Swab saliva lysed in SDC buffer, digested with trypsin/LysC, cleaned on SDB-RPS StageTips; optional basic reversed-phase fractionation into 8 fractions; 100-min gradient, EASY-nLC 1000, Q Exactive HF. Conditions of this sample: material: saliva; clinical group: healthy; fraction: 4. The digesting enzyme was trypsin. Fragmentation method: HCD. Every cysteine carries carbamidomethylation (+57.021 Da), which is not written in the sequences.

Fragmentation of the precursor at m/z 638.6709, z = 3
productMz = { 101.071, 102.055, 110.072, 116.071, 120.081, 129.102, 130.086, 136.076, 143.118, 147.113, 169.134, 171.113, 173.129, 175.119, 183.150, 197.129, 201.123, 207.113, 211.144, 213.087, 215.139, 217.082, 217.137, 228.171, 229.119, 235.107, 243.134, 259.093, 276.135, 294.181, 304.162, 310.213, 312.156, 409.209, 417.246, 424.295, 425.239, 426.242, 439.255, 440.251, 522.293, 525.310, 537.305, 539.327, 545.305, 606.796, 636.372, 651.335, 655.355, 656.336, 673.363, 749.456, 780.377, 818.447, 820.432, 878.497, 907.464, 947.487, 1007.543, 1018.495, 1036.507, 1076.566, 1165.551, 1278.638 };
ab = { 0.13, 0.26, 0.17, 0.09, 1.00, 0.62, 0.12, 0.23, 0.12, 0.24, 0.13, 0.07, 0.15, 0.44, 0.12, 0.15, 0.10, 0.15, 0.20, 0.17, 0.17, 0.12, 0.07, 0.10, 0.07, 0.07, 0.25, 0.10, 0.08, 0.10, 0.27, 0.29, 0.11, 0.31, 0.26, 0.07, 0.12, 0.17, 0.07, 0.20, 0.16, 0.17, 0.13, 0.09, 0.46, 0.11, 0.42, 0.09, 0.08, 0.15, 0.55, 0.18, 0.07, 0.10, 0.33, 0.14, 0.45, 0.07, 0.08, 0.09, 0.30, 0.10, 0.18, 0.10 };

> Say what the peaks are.
m/z 120.081: immonium F
m/z 673.363: y(5)
m/z 545.305: y(4)
m/z 907.464: y(7)
m/z 175.119: y(1)
m/z 636.372: b(6)
m/z 820.432: y(6)
m/z 409.209: VPDP internal
m/z 1036.507: y(8)
m/z 310.213: PVL internal
m/z 304.162: y(2)
m/z 417.246: y(3)
m/z 102.055: immonium E
m/z 243.134: LE internal
m/z 211.144: b(2)-NH3
m/z 440.251: b(4)
m/z 749.456: b(7)
m/z 1165.551: y(9)
m/z 213.087: PD internal
m/z 215.139: LE-CO internal
m/z 522.293: PDPVL internal
m/z 197.129: VP internal
m/z 656.336: y(5)-NH3
m/z 207.113: SF-CO internal
m/z 878.497: b(8)
m/z 169.134: VP-CO internal
m/z 537.305: b(5)
m/z 101.071: immonium Q
m/z 217.082: ES internal
m/z 425.239: DPVL internal
m/z 312.156: VPD internal
m/z 1278.638: y(10)
m/z 1076.566: b(10)-H2O
m/z 228.171: b(2)
m/z 259.093: EE internal
m/z 1018.495: y(8)-H2O
m/z 651.335: PDPVLE internal
m/z 1007.543: b(9)
m/z 276.135: FQ internal
m/z 439.255: PVLE internal
m/z 235.107: SF internal

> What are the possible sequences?
KVPDPVLEESFQQLQ[Deamidated]R (prob. 99%)

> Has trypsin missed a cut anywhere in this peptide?
Total missed: 1 (after K1).